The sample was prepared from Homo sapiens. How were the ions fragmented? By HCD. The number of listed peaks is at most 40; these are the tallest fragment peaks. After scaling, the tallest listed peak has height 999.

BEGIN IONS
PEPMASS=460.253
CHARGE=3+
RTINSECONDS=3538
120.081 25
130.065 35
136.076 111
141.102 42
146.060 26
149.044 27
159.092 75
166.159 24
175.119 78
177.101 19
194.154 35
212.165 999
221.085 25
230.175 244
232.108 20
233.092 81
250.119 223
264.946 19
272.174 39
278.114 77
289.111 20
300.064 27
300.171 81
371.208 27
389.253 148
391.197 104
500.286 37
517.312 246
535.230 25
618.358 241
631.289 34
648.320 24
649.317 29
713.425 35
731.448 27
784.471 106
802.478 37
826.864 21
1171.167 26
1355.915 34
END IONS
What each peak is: 136.076 immonium Y, 159.092 immonium W, 175.119 y1, 250.119 a2, 272.174 IW-CO internal, 278.114 b2, 300.171 IW internal, 371.208 IWA internal, 389.253 y3, 391.197 b3, 500.286 y4-NH3, 517.312 y4, 618.358 y5, 631.289 b5-NH3, 648.320 b5, 713.425 y6-H2O, 731.448 y6, 784.471 y7-H2O, 802.478 y7
Plausible peptides:
  NYIWALTQTLR [99%]
Modified residues: none
Molecular formula: C64H99N17O17
Explained intensity: 49%
Backbone bonds with an ion: 8 of 10
From protein: Neurogenin-3 (NEUROG3, Q9Y4Z2)
Neutral mass: 1377.737 Da